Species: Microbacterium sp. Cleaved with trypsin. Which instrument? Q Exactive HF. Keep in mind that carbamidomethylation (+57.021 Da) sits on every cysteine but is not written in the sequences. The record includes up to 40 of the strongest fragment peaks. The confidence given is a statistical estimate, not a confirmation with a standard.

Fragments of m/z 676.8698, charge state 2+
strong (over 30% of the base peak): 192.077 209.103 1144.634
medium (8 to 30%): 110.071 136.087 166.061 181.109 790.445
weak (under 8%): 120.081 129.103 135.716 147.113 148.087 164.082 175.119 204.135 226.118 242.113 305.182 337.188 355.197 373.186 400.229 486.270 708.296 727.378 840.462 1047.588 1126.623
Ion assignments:
y1+ +K	147.11
y2+ +G	204.14
y3+ +T	305.18
y7+	790.45
y10+ +GSL	1047.59
y11+ +P	1144.63
b2+ +AH	209.10
y1-H2O+	129.10
y11-H2O+	1126.62
a2+	181.11
internal PQ	226.12
internal PGS	242.11
internal PGSL	355.20
internal PQF	373.19
internal LPQF	486.27
Imm-H	110.07
Imm-F	120.08
Rank 1: AHPGSLPQFITGK (0.99)
Chemical formula: C62H97N17O17; Precursor mass error: +0.2 ppm; Matched intensity: 76%; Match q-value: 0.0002; Residues the ladder does not order: A1-H2, G4-L6, P7-I10